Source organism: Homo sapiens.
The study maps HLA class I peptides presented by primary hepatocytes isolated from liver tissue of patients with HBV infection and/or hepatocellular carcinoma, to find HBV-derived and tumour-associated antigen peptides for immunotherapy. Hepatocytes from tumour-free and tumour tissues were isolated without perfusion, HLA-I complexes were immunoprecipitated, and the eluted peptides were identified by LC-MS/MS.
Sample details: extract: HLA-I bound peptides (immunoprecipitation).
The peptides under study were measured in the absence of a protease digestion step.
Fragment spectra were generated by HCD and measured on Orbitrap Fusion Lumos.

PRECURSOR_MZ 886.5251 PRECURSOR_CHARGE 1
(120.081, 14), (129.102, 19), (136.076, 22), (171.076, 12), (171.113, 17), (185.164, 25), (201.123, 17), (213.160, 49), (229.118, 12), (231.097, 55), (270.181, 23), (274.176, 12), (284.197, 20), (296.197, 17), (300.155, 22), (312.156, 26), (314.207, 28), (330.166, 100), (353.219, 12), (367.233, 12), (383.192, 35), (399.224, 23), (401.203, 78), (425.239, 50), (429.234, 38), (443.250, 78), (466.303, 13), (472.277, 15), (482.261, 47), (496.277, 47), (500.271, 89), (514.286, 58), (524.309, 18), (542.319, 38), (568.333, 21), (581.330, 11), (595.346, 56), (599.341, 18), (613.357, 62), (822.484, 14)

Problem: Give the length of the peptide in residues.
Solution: It contains 9 residues.

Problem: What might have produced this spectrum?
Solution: IVTEVAVGV
Match confidence: 0.99

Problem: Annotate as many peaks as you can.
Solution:
* 185.164 = a2
* 213.160 = b2
* 270.181 = internal-VAV
* 274.176 = y3
* 300.155 = internal-EVA
* 312.156 = internal-VTE-H2O
* 314.207 = b3
* 330.166 = internal-VTE
* 399.224 = internal-EVAV
* 401.203 = internal-TEVA
* 425.239 = b4-H2O
* 429.234 = internal-VTEV
* 443.250 = b4
* 524.309 = b5-H2O
* 542.319 = b5
* 595.346 = b6-H2O
* 613.357 = b6

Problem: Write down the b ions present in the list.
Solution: b2, b3, b4, b5 and b6.

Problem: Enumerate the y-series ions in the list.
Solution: y3.